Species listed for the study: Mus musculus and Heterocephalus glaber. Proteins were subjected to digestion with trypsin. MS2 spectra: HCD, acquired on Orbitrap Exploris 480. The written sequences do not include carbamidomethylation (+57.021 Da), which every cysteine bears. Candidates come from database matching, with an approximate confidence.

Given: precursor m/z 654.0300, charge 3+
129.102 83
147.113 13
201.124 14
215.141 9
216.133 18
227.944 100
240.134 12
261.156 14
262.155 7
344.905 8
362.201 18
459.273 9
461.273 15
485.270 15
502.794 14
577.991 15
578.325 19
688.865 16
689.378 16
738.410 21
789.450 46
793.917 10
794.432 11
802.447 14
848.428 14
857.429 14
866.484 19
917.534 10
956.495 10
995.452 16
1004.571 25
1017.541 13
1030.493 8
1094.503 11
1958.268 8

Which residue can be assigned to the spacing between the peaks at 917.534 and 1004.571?
Difference 87.037, in line with serine (S) (residue mass 87.032).

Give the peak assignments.
147.113: y(1)
261.156: y(3)
362.201: y(4)
461.273: y(5)
789.450: y(9)
917.534: y(10)
459.273: y(10) 2+
1004.571: y(11)
502.794: y(11) 2+
688.865: y(15) 2+
738.410: y(16) 2+
802.447: y(17) 2+
866.484: y(18) 2+
577.991: y(18) 3+
485.270: b(4)
857.429: b(8)
956.495: b(9)
129.102: y(1)-H2O
793.917: y(17)-NH3 2+
201.124: a(2)
216.133: internal SK
578.325: y(18) 3+ isotope

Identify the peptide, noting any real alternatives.
- VEKQVSDAVSKGATVVTGGK | firm